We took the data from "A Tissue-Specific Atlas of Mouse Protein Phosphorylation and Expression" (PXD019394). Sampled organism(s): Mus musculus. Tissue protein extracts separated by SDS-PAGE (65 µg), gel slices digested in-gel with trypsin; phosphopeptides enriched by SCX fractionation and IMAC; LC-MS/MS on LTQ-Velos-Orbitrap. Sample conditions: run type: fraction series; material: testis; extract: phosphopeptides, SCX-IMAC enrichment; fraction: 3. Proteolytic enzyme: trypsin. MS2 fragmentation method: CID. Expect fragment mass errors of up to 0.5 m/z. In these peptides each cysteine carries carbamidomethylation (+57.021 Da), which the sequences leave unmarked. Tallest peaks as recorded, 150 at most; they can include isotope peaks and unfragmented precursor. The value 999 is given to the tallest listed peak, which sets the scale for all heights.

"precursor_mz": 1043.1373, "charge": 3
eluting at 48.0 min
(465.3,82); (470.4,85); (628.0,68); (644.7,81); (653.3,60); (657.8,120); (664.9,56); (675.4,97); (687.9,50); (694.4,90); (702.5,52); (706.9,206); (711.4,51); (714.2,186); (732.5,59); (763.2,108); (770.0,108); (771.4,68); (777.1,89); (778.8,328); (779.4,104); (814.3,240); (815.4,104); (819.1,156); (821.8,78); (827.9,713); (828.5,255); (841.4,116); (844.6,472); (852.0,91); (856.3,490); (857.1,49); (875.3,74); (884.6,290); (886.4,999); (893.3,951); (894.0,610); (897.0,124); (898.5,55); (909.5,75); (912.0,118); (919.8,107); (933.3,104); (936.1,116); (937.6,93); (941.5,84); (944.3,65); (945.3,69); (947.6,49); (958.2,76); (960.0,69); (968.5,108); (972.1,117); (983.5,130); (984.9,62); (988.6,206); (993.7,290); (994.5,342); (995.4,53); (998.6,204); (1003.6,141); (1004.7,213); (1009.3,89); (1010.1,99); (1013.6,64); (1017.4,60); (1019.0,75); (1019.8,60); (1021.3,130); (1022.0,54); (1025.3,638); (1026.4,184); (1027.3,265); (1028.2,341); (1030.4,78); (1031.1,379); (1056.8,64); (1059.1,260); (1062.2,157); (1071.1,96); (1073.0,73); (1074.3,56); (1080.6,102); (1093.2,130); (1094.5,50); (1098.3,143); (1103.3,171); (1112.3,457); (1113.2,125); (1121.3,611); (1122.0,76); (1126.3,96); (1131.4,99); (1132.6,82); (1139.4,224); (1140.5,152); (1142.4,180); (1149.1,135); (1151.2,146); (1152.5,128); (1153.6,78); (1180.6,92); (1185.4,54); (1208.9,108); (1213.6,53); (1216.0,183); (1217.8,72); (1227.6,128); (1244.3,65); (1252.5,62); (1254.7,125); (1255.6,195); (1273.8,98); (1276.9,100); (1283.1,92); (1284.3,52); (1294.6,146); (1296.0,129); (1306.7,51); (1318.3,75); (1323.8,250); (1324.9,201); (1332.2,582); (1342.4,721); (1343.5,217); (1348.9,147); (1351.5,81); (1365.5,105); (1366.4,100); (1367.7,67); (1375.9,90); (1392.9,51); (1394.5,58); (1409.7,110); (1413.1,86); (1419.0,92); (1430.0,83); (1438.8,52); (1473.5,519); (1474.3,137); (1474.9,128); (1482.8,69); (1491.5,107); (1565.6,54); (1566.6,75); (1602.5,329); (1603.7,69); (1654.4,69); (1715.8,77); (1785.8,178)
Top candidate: S[Phospho]PEHLGLPQSQSALEMPNGSTPGGPISSGSQ
Est. probability: 98%
Molecular formula: C127H204N37O51PS
Theoretical neutral mass: 3126.3965 Da
Mass error: -2.1 ppm
Backbone bonds with an ion: 12 of 30
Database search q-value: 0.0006
Source protein: Serine/threonine-protein phosphatase 6 regulatory subunit 1 (Ppp6r1, Q7TSI3)
Residues: 826-856
Measured neutral mass: 3126.390 Da
Order not shown by the fragments: S1-L7, P8-S10, Q11-A13, P17-N18, P22-I26, G29-Q31
Fragment annotation:
mz,ion
657.8,b(13)-H3PO4++
706.9,b(13)++
714.2,y(8)-H2O+ or b(14)-H3PO4++
763.2,b(14)++
778.8,b(15)-H3PO4++
814.3,b(7)+
815.4,b(7)+ M+1
827.9,b(15)++
844.6,b(16)-H3PO4++
886.4,y(10)+
1021.3,b(9)-H2O+
1022.0,b(20)-H3PO4++
1027.3,b(19)++
1028.2,b(10)-H3PO4+
1071.1,b(20)++
1074.3,y(12)+
1112.3,b(21)-H2O++
1121.3,b(21)++ or b(22)-H3PO4++
1126.3,b(10)+
1131.4,y(13)+
1132.6,y(13)+ M+1
1283.1,b(26)-H3PO4++
1332.2,b(26)++
1342.4,y(15)+
1343.5,y(15)+ M+1
1394.5,b(13)-H2O+
1419.0,b(28)++
1473.5,y(16)+
1474.3,y(16)+ M+1
1602.5,y(17)+
1603.7,y(17)+ M+1
1715.8,y(18)+
1785.8,b(16)+